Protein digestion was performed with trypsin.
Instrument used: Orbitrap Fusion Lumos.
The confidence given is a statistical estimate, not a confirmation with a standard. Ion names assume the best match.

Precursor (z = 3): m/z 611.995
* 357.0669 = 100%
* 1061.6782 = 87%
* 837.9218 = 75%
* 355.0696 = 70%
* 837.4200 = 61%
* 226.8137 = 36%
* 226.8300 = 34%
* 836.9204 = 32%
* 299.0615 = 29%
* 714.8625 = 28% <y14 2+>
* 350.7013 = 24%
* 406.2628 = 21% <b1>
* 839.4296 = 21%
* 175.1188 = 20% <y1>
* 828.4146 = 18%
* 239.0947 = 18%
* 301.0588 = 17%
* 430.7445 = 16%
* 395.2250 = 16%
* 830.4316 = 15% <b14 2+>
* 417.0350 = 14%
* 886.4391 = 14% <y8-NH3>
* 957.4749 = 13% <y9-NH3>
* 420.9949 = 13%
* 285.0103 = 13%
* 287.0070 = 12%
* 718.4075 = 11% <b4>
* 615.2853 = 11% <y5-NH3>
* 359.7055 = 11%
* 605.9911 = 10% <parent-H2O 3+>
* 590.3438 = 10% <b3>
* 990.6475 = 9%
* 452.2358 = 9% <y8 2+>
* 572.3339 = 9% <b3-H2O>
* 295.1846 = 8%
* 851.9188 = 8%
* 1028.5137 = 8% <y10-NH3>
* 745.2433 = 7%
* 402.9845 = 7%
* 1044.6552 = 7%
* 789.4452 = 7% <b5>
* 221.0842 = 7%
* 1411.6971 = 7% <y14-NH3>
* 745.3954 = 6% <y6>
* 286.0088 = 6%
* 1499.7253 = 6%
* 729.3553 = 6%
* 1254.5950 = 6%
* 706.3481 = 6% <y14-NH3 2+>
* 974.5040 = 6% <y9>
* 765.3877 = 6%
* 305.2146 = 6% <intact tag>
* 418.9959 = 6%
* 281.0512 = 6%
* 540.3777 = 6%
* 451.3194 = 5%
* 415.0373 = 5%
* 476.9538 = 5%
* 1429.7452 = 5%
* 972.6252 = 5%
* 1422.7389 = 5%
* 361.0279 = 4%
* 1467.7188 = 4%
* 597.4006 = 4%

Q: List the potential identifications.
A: (tmtpro)-TPSQAAASAIGERDR [0.99]

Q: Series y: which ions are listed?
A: y1, y6, y8, y9 and y14.

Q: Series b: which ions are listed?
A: b1, b3, b4, b5 and b14.

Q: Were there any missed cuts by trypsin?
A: Missed after R13; count 1.